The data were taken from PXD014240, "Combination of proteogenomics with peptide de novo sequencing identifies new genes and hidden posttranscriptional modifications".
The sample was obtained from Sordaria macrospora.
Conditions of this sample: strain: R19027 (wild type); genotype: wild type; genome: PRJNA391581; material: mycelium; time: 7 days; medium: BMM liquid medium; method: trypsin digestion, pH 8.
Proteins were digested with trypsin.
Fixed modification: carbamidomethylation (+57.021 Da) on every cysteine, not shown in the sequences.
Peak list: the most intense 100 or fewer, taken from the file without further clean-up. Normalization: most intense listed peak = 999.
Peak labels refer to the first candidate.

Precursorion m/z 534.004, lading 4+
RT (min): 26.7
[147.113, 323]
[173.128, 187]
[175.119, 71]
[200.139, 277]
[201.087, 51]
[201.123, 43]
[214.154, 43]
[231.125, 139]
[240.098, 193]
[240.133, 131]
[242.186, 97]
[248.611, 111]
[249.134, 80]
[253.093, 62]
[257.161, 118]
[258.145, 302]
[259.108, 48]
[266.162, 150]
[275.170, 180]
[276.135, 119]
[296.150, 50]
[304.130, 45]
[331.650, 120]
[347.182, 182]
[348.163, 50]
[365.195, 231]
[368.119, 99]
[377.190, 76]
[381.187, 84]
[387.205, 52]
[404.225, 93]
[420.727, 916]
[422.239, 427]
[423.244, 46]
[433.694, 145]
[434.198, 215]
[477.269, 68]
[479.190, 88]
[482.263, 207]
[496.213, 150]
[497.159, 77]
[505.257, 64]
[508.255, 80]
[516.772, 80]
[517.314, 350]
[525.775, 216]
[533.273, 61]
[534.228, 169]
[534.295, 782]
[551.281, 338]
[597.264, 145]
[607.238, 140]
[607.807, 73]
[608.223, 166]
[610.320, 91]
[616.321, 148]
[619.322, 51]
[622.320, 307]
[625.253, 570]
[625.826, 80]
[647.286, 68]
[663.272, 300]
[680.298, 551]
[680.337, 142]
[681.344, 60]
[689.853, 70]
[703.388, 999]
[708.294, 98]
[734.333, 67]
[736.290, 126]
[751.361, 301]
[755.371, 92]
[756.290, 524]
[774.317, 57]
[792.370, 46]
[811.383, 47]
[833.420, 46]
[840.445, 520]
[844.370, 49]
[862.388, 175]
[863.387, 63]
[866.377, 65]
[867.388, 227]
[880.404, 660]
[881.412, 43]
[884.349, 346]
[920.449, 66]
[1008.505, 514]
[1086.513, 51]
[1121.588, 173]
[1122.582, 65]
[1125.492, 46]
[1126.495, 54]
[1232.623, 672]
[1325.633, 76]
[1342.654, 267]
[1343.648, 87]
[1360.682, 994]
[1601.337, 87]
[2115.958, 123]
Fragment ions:
147.113,y1 +K
275.170,y2 +Q
422.239,y3 +F
551.281,y4 +E
622.320,y5 +A
751.361,y6 +E
880.404,y7 +E
1008.505,y8 +K
1121.588,y9 +L
266.162,b2 +KH
381.187,b3 +D
496.213,b4 +D
248.611,b4^2+
625.253,b5 +E
756.290,b6 +M
884.349,b7 +Q
1125.492,b9 +QL
257.161,y2-18
258.145,y2-17
533.273,y4-18
734.333,y6-17
862.388,y7-18
1232.623,y10-17
616.321,y10-18^2+
1360.682,y11-17
680.337,y11-18^2+
249.134,b2-17
479.190,b4-17
240.098,b4-17^2+
607.238,b5-18
608.223,b5-17
304.130,b5-18^2+
597.264,a5
201.087,int. EA
242.186,int. LK
253.093,int. HD
276.135,int. FQ
368.119,int. HDD
497.159,int. HDDE
423.244,y3 iso1
863.387,y7-18 iso1
881.412,y7 iso1
1122.582,y9 iso1
1126.495,b9 iso1
Call: KHDDEMQQLKEEAEFQK [99%]
Mods: none | Molecular formula: C90H141N25O33S | Theoretical neutral mass: 2131.9844 Da | Protein match: Rieske domain-containing protein (SMACR_07575, A0A8S8ZZE5) | Position in protein: 241-257 | Protein's organism: Sordaria macrospora | Observed mass: 2131.987 Da